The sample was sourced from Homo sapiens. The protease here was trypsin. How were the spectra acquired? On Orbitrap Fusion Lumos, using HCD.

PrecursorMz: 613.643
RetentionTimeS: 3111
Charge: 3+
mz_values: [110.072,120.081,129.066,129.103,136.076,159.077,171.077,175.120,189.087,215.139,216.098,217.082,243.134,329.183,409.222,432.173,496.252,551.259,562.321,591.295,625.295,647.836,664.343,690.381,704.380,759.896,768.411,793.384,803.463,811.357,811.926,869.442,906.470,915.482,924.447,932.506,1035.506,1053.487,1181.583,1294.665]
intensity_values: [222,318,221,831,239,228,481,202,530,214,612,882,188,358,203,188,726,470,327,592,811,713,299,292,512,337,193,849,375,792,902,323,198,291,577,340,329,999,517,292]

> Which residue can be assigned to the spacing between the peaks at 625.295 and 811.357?
Gap: 186.062 | Match: glutamate (E) with carbamidomethylation | Residue mass: 186.064

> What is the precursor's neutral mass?
The value is 1837.907 Da, the product of (m/z − 1.00728) and 3.

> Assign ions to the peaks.
imm(F) at 120.081; y(1) at 175.120; a(2) at 189.087; internal EL-CO at 215.139; internal SQ at 216.098; b(2) at 217.082; internal EL at 243.134; internal SQI at 329.183; y(3) at 409.222; b(4) at 432.173; y(4) at 496.252; y(9)(2+) at 591.295; y(5) at 625.295; y(10)(2+) at 647.836; y(11)(2+) at 704.380; y(12)-NH3(2+) at 759.896; y(12)(2+) at 768.411; y(6) at 811.357; y(13)(2+) at 811.926; y(14)(2+) at 869.442; b(8) at 915.482; y(7) at 924.447; y(8) at 1053.487; y(9) at 1181.583; y(10) at 1294.665

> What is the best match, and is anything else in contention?
TDSQILKELE(+57.02)ESSFR
Match confidence: good, 90%

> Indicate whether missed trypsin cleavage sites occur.
After K7; 1 in total.

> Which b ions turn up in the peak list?
b2, b4 and b8.